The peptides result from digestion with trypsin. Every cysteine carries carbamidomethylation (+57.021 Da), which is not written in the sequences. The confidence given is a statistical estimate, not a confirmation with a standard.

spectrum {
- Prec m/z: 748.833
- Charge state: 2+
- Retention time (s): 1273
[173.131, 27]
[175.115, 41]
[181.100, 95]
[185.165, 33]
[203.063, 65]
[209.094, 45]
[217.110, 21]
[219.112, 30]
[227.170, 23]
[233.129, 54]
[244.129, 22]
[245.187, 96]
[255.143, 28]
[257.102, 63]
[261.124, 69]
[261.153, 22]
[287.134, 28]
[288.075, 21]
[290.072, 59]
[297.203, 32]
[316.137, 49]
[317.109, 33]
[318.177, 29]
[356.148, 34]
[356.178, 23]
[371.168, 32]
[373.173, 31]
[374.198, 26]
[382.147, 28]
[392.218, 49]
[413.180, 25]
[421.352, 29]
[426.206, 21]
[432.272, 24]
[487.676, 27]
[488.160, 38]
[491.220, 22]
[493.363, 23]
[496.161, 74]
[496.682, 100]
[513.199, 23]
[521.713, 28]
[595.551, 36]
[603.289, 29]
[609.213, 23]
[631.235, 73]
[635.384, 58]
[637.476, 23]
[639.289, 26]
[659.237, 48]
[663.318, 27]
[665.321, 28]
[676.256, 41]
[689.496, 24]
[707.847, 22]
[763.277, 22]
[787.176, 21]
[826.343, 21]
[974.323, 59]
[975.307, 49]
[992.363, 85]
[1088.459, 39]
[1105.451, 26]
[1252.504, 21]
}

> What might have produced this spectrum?
1. QPGDDYSNDLM[Oxidation]LL (confidence 99%)

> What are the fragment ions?
209.094 is b2-NH3, 245.187 is y2, 255.143 is a3, 317.109 is int. SND, 392.218 is y3, 496.161 is b5-NH3, 513.199 is b5, 659.237 is b6-NH3, 676.256 is b6, 763.277 is b7, 974.323 is b9-H2O, 975.307 is b9-NH3, 992.363 is b9, 1088.459 is b10-NH3, 1105.451 is b10, 1252.504 is b11

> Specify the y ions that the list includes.
y2 and y3.

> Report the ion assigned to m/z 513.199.
Peak at m/z 513.199, assigned b5: the first 5 residues (QPGDD), charge 1+.

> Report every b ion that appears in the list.
b5, b6, b7, b9, b10 and b11.

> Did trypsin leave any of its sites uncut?
No missed sites.